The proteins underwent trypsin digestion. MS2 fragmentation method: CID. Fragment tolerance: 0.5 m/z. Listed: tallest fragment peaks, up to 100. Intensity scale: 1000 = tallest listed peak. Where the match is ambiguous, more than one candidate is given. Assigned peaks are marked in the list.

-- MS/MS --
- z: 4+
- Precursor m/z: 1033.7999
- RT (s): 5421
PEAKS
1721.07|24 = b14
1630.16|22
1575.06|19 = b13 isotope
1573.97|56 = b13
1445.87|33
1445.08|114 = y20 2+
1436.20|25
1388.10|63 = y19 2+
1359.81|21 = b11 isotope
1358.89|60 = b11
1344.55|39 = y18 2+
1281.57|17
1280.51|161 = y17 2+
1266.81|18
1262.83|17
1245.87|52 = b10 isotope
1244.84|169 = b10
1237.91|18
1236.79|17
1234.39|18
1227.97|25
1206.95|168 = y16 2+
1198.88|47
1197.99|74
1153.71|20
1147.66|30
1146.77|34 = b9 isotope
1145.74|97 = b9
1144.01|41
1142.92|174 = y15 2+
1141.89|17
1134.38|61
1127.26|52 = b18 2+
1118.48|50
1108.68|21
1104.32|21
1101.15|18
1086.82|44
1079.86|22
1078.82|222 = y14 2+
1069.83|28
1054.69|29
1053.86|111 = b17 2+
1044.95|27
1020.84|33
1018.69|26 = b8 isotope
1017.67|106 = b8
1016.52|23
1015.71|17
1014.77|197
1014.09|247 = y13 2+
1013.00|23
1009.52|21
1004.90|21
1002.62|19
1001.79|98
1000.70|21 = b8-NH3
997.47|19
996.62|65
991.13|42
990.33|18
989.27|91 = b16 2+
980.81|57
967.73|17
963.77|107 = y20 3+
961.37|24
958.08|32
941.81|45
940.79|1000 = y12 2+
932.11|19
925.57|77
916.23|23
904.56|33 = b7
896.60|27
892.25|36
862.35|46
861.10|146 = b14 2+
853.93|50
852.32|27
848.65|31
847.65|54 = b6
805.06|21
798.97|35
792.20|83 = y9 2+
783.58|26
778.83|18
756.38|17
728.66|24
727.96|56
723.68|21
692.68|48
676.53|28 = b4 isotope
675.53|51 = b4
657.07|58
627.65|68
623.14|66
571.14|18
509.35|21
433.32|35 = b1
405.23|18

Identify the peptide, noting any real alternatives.
[+304.2071]-QGGQGDGIQVNSQFQQEFPSLQAAGDQEK[+304.2071]K[+304.2071]
Confidence in the match: near certain
Also possible: nothing close

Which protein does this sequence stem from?
Protein PRRC2C (PRRC2C, Q9Y520), residues 126 to 155.